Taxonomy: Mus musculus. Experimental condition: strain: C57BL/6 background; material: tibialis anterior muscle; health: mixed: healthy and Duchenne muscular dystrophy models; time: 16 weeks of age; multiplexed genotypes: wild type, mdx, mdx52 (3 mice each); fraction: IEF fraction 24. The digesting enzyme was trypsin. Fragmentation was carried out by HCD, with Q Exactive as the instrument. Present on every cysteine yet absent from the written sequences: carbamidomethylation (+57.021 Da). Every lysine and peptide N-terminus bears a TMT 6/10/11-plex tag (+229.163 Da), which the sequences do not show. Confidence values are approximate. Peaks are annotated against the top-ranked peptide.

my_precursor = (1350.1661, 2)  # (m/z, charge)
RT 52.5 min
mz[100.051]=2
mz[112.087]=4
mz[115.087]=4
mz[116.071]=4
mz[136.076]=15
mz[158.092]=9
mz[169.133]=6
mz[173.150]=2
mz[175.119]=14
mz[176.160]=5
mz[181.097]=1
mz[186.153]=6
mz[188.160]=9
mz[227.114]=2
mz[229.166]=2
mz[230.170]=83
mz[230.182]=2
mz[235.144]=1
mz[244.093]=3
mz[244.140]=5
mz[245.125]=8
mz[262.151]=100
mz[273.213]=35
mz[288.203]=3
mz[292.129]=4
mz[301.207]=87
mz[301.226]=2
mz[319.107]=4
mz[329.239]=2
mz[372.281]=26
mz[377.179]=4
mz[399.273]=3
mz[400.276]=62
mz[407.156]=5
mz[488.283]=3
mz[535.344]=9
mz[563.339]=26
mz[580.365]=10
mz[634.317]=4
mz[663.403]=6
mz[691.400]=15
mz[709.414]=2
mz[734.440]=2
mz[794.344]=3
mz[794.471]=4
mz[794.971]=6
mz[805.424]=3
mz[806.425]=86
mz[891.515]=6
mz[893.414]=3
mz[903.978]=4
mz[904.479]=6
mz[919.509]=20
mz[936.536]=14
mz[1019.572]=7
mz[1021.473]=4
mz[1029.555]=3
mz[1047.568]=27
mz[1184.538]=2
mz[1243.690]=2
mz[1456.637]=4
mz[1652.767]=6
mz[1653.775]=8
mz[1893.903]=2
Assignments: {"112.087": "imm R-NH3", "136.076": "imm Y", "158.092": "y1-NH3", "175.119": "y1", "230.170": "tag ion", "244.093": "internal-QD", "244.140": "y2-H2O", "245.125": "y2-NH3", "262.151": "y2", "273.213": "a1", "292.129": "internal-YQ", "301.207": "b1", "319.107": "internal-CSA", "372.281": "a2", "377.179": "y3", "400.276": "b2", "407.156": "internal-YQD", "535.344": "a3", "563.339": "b3", "634.317": "y6", "663.403": "a4", "691.400": "b4", "794.344": "y7", "806.425": "b5", "891.515": "a6", "893.414": "y8", "919.509": "b6", "1019.572": "a7", "1021.473": "y10", "1029.555": "b7-H2O", "1047.568": "b7", "1184.538": "y11", "1243.690": "b9", "1456.637": "y15", "1652.767": "y17", "1653.775": "y17 13C", "1893.903": "y19"}
Proposed sequence: AVYQDLQPVGSGAYGAVCSAVDSR [almost certain, 99%]
Formula: C113[13C]4H184N31[15N]O39S | Calculated monoisotopic mass: 2698.3224 Da | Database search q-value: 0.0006 | Source protein: Mitogen-activated protein kinase 12 (Mapk12, O08911) | Location: 25-48 | Protein's organism: Mus musculus | Measured neutral mass: 2698.318 Da | Stretches of unproven order: P8-V9, G10-A13, G15-A16, S19-V21